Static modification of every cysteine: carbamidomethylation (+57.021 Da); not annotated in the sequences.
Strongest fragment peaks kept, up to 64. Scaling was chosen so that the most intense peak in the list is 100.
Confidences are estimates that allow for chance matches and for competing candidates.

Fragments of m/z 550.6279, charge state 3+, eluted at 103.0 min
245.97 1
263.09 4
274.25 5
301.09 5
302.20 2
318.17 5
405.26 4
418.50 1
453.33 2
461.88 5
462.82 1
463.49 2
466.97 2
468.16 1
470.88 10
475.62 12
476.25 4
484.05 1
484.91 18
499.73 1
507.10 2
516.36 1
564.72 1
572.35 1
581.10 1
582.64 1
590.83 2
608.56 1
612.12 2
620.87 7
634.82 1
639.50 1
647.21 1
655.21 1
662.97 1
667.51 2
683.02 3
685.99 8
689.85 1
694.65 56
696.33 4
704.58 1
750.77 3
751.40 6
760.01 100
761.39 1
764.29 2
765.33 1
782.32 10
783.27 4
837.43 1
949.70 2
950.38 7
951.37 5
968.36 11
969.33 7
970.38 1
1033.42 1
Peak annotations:
y2 +MI	263.09
y12^2	683.02
b12^2	620.87
b13^2 +F	694.65
b14^2 +M	760.01
b8-H2O	782.32
b8-H2O 13C	783.27
Rank 1: DGLSLDKARGNLFMI
ID confidence: very high
Alternative assignments: nothing close
Formula: C72H120N20O22S
Calculated mass: 1648.8607 Da
Mass error: +0.7 ppm
Share of listed intensity explained: 53%
Protein: NAD-dependent malic enzyme (mae2, P40375)
Position in protein: 323-337
Precursor neutral mass: 1648.862 Da
Order not shown by the fragments: D1-L3, S4-L12

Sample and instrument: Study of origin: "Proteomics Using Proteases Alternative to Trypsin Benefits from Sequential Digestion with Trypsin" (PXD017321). The sample was prepared from Schizosaccharomyces pombe OY26. Recorded for this sample: strain: oy26; material: whole cell lysate; extract: in-gel digest with AspN. Proteolysis was carried out with Asp-N. Fragment spectra were generated by CID and measured on LTQ Orbitrap Elite. Fragments were measured at unit resolution, so match them within 0.5 m/z.